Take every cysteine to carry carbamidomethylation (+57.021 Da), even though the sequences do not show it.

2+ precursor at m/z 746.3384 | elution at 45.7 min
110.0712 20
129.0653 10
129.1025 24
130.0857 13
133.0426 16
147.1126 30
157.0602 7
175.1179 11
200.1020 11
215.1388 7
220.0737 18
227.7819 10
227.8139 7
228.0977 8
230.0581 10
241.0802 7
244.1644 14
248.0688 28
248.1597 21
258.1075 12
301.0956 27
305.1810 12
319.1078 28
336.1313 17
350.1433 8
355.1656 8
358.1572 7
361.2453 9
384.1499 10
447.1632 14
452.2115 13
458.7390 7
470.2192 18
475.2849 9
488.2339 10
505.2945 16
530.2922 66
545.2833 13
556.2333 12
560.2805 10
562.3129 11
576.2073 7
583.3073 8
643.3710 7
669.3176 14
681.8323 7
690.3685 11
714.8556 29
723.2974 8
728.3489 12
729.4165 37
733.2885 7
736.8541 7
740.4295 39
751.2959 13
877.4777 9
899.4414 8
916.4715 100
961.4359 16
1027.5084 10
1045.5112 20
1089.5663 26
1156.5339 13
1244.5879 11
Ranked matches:
1. CSAQEPEQSNITK (prob. 0.99)
Share of listed intensity explained: 49%
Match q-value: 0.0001
Matched peaks: y1 +K = 147.1126; y2 +T = 248.1597; y3 +I = 361.2453; y4 +N = 475.2849; y5 +S = 562.3129; y6 +Q = 690.3685; y8 +PE = 916.4715; y8²⁺ = 458.7390; y9 +E = 1045.5112; b2 +CS = 248.0688; b3 +A = 319.1078; b4 +Q = 447.1632; b5 +E = 576.2073; y1-H2O = 129.1025; y1-NH3 = 130.0857; y5-NH3 = 545.2833; y8-NH3 = 899.4414; y9-H2O = 1027.5084; y10-NH3 = 1156.5339; b2-H2O = 230.0581; b3-H2O = 301.0956; a1 = 133.0426; a2 = 220.0737; int. AQ = 200.1020; int. IT = 215.1388; int. QE = 258.1075; int. PEQSN = 556.2333; int. PEQSNI = 669.3176

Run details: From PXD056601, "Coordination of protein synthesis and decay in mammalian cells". Taxon: Mus musculus. enzyme=trypsin. Peptides were fragmented with HCD and the spectra were recorded on Orbitrap Exploris 480.